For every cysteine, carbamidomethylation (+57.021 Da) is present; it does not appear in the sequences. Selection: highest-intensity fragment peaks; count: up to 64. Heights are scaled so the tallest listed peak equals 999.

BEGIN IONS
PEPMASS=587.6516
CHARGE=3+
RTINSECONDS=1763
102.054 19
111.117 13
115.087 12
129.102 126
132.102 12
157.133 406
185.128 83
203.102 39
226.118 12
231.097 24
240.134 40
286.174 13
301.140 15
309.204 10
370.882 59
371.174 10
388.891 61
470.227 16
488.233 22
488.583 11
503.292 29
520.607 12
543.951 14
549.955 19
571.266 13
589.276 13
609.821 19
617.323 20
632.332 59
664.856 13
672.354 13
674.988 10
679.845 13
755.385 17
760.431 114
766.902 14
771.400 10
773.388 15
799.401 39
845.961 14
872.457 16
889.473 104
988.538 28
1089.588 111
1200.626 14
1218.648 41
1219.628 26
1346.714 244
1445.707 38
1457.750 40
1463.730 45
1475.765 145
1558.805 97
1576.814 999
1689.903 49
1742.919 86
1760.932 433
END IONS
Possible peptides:
  AITEKETVEKERQSI (confidence 99%)
Molecular formula: C74H129N21O28 | Theoretical neutral mass: 1759.9316 Da | Error: +0.8 ppm | Explained intensity: 80% | Bonds covered: 12 of 14 | Protein: Secretogranin-3 (Scg3, P47867) | Position in protein: 83-97 | Precursor neutral mass: 1759.933 Da | Order not fixed by the main ion series: R12-S14
Ions assigned:
| m/z | ion |
|---|---|
| 132.10 | y1 |
| 503.29 | y4 |
| 632.33 | y5 |
| 760.43 | y6 |
| 889.47 | y7 |
| 988.54 | y8 |
| 1089.59 | y9 |
| 1218.65 | y10 |
| 609.82 | y10^2+ |
| 1346.71 | y11 |
| 1475.77 | y12 |
| 1576.81 | y13 |
| 1689.90 | y14 |
| 185.13 | b2 |
| 286.17 | b3 |
| 672.35 | b6 |
| 872.46 | b8 |
| 1200.63 | y10-H2O |
| 664.86 | y11-H2O^2+ |
| 1457.75 | y12-H2O |
| 1558.81 | y13-H2O |
| 755.39 | b7-H2O |
| 157.13 | a2 |
| 1760.93 | p |
| 203.10 | int(TE-CO) |
| 231.10 | int(TE) |
| 488.23 | int(TEKE) |
| 102.05 | imm(E) |

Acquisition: The study covers Homo sapiens and Mus musculus. The peptides were analyzed without enzymatic digestion. MS used: Q Exactive.